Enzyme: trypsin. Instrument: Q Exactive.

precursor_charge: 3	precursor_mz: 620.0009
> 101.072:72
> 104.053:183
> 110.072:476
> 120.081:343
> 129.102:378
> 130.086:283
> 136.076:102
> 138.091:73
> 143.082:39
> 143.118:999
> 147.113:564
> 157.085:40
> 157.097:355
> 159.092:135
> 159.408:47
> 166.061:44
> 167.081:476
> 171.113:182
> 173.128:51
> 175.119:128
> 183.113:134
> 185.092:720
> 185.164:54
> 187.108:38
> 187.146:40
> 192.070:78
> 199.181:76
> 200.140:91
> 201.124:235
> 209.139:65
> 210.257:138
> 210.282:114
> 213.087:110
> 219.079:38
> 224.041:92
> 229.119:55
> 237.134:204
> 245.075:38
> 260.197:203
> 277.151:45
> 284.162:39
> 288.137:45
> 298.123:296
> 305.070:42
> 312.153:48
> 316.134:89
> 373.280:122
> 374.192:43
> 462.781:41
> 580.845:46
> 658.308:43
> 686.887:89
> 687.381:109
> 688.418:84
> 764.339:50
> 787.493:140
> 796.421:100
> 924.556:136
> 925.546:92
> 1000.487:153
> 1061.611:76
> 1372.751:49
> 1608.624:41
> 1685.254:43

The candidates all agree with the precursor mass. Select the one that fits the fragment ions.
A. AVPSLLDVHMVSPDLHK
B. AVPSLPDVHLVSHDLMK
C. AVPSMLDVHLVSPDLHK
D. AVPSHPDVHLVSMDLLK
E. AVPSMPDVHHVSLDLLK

Answer: E (AVPSMPDVHHVSLDLLK). Matched b and y fragment ions: 2 for A, 2 for B, 4 for C, 5 for D and 13 for E.

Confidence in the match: 0.99
Fragment annotation: y1 = 147.11; y2 = 260.20; y3 = 373.28; y3 2+ = 187.15; y6 = 688.42; y7 = 787.49; y8 = 924.56; y8 2+ = 462.78; y9 = 1061.61; y10 2+ = 580.85; y12 = 1372.75; y12 2+ = 686.89; b2 = 171.11; y1-H2O = 129.10; y1-NH3 = 130.09; a2 = 143.12; int(VPS) = 284.16; int(PSM-H2O) = 298.12; int(PSM) = 316.13; int(VHH) = 374.19; imm. M = 104.05; imm. H = 110.07